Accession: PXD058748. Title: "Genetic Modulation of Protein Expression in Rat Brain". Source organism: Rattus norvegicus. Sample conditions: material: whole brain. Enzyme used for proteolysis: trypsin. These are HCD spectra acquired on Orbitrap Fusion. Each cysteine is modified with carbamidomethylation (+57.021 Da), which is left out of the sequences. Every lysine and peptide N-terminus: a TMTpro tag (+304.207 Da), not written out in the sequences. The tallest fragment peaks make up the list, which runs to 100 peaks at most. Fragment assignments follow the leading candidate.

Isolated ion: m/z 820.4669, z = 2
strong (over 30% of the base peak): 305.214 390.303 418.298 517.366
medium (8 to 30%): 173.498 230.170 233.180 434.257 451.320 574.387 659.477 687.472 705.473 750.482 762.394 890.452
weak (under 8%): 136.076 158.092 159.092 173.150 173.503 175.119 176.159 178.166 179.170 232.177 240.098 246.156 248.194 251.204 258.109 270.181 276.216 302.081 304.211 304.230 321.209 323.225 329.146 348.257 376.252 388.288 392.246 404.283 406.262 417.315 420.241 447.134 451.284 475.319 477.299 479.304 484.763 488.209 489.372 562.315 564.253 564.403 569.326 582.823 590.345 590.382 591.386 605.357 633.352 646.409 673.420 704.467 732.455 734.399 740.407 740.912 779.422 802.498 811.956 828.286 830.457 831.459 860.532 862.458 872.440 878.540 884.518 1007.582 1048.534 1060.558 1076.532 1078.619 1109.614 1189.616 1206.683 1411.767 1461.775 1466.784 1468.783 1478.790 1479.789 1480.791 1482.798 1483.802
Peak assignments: 159.092 (imm. W), 305.214 (whole tag), 406.262 (a(1)), 434.257 (b(1)), 451.320 (y(1)), 562.315 (b(2)), 564.403 (y(2)), 605.357 (a(3)), 633.352 (b(3)), 734.399 (a(4)), 750.482 (y(3)), 762.394 (b(4)), 811.956 (parent-NH3(2+)), 860.532 (y(4)-H2O), 862.458 (a(5)), 872.440 (b(5)-H2O), 878.540 (y(4)), 890.452 (b(5)), 1007.582 (y(5)), 1048.534 (a(6)), 1076.532 (b(6)), 1078.619 (y(6)), 1189.616 (b(7)), 1206.683 (y(7))
Call: EQAEQWLK
Confidence: confident, 99%
Molecular formula: C62[13C]14H120N14[15N]4O21; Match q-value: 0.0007; Precursor neutral mass: 1638.919 Da; Residues whose order the peaks leave open: none